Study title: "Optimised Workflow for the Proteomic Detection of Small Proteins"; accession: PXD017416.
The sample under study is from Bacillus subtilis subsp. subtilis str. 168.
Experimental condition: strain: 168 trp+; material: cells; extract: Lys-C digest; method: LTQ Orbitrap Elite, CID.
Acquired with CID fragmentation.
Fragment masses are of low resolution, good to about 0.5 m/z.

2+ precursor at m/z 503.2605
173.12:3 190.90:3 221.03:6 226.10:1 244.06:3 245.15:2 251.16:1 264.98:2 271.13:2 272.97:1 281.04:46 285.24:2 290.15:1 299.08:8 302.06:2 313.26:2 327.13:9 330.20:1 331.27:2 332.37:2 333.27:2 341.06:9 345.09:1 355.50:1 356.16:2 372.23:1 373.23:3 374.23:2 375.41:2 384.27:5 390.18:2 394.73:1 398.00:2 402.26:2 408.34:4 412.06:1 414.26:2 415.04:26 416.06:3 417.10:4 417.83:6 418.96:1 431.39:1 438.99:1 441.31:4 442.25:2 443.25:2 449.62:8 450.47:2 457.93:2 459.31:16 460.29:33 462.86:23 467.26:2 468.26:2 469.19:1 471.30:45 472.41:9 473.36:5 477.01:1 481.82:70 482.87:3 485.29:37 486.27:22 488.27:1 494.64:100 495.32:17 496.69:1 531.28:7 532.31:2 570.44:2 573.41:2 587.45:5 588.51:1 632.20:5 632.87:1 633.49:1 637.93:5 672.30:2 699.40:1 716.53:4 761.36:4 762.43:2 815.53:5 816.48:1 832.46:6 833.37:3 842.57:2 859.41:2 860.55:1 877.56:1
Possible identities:
1. (carb)-M(ox)VEGRLNK, 65%
Measured neutral mass: 1004.506 Da
Peak labels:
* 408.34 = y7²⁺
* 494.64 = precursor-H2O²⁺
* 587.45 = y5
* 588.51 = y5+i
* 632.20 = b5
* 716.53 = y6
* 815.53 = y7
* 816.48 = y7+i
* 842.57 = b7-NH3